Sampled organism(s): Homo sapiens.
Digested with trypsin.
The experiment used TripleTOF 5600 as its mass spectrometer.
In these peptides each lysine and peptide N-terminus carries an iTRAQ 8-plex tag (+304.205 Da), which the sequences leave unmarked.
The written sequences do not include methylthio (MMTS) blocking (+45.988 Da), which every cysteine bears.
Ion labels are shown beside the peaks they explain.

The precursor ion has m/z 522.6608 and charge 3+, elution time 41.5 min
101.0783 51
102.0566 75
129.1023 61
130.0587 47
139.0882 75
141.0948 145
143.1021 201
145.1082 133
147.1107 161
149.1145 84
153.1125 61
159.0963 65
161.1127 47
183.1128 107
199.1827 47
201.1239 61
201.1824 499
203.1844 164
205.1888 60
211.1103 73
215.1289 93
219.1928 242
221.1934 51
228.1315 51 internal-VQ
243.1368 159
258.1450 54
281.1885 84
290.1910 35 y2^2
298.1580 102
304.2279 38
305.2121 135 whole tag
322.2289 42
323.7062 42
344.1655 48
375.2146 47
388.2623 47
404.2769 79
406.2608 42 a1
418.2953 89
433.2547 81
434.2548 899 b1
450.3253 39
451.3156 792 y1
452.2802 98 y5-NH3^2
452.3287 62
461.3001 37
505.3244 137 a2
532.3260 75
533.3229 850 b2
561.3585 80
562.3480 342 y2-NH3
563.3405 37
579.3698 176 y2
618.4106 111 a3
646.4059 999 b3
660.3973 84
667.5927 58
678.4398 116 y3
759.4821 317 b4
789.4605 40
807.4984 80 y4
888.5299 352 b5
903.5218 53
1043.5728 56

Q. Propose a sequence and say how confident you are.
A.
- EVLLEVQK [near certain, 99%]

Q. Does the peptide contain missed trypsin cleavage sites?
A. No, none.

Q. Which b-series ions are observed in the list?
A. b1, b2, b3, b4 and b5.

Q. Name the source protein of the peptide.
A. Protein kinase C and casein kinase substrate in neurons protein 2 (PACSIN2, Q9UNF0), residues 246 to 253.